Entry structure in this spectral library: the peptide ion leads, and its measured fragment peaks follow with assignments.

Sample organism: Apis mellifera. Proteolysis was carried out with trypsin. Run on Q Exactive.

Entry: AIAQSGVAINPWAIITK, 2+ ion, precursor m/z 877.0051
129.10 98 y1-H2O
147.11 107 y1
157.13 577 a2
183.08 90
185.13 743 b2
200.01 178
200.03 114
200.10 296 internal AQ
216.10 127 internal QS
244.13 128 internal SGV
248.16 256 y2
256.17 182 b3
273.19 134
287.13 134 internal AQS
315.17 186 internal SGVA
327.17 90
355.17 306
361.24 266 y3
398.19 88
426.19 221
468.26 263 internal PWAI
469.21 183
474.33 292 y4
499.29 93
514.26 112
545.37 230 y5
565.28 144
581.35 142 internal PWAII
582.30 330
653.34 200
682.39 96 internal PWAIIT
695.39 249
766.42 166
828.50 966 y7
942.54 778 y8
1055.62 498 y9
1126.66 999 y10
1225.72 113
1282.75 351 y12
1369.78 703 y13
Probability correct: 99%